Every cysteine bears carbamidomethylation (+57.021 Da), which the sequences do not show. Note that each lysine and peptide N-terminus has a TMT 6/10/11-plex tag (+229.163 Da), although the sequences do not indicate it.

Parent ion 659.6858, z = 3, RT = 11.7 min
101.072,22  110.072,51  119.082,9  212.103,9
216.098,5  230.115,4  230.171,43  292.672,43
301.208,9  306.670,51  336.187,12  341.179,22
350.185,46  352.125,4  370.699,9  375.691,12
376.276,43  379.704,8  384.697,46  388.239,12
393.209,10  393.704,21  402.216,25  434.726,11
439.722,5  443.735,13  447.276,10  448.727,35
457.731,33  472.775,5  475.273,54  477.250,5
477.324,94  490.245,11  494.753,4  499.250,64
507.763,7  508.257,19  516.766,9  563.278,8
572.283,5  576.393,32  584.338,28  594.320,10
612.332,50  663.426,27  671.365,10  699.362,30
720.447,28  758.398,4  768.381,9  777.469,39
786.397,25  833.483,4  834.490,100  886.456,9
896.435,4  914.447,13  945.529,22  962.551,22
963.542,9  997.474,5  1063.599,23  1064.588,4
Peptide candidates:
1. ASSHSSQTQGGGSVTK - 0.99
Precursor error: +1.4 ppm; Matched intensity: 84%; Backbone bonds with an ion: 15 of 15; From protein: Prelamin-A/C (LMNA, P02545); Species: Homo sapiens
Fragment matches:
101.072: imm(Q)
110.072: imm(H)
212.103: int. QT-H2O
216.098: int. SQ
230.115: int. QT
230.171: intact tag
301.208: b1
306.670: b4++
341.179: b5-H2O++
350.185: b5++
376.276: y1
384.697: b6-H2O++
388.239: b2
393.704: b6++
447.276: a3
448.727: b7-H2O++
457.731: b7++
472.775: y8-H2O++
475.273: b3
477.324: y2
499.250: b8-H2O++
508.257: b8++
563.278: b9-H2O++
572.283: b9++
576.393: y3
584.338: a4
594.320: b4-H2O
612.332: b4
663.426: y4
671.365: a5
699.362: b5
720.447: y5
758.398: a6
768.381: b6-H2O
777.469: y6
786.397: b6
834.490: y7
886.456: a7
914.447: b7
945.529: y8-NH3
962.551: y8
1063.599: y9

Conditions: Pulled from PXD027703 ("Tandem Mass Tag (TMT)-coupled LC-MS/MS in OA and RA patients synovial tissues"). The sample was prepared from Homo sapiens. Recorded for this sample: run type: fraction series; material: synovial tissue; mixed groups: rheumatoid arthritis pools and osteoarthritis pools; extract: high pH reversed-phase peptide fraction. enzyme=trypsin. Instrument: Q Exactive; fragmentation: HCD.